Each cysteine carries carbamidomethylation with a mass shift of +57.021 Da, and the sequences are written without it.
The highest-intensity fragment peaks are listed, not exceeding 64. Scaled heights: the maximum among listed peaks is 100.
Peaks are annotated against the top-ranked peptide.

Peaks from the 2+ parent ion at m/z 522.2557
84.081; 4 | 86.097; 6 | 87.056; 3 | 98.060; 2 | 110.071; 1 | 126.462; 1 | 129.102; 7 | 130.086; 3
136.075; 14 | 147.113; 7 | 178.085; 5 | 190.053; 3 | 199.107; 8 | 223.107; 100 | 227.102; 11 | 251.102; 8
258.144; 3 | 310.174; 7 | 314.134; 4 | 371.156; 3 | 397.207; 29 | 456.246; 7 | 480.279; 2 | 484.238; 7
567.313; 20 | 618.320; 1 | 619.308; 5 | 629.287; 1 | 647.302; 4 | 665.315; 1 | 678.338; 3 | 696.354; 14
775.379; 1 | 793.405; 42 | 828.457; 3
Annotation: 84.081 is imm K-NH3, 86.097 is imm L/I, 129.102 is y(1)-H2O, 130.086 is y(1)-NH3, 136.075 is imm Y, 147.113 is y(1), 199.107 is internal PE-CO, 223.107 is a(2), 227.102 is internal PE, 251.102 is b(2), 258.144 is internal SGL, 310.174 is y(2), 314.134 is internal PES, 371.156 is internal PESG, 397.207 is y(7)^2, 480.279 is y(4), 484.238 is internal PESGL, 567.313 is y(5), 647.302 is internal PESGLY, 678.338 is y(6)-H2O, 696.354 is y(6), 793.405 is y(7)
Hits:
- SYPESGLYK	99%
Modifications: none; Monoisotopic mass: 1042.4971 Da; Precursor error: -0.3 ppm; Intensity explained: 90%; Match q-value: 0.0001; From protein: Uncharacterized protein (SMACR_08759, A0A8S8ZF92); Residues: 107-115; Species: Sordaria macrospora; Observed mass: 1042.497 Da; Stretches of unproven order: S1-Y2, G6-L7

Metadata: The sample originates from Sordaria macrospora. Recorded for this sample: strain: R19027 (wild type); genotype: wild type; genome: PRJNA391581; material: mycelium; time: 7 days; medium: BMM liquid medium; method: trypsin digestion, pH 8. Enzyme used for proteolysis: trypsin.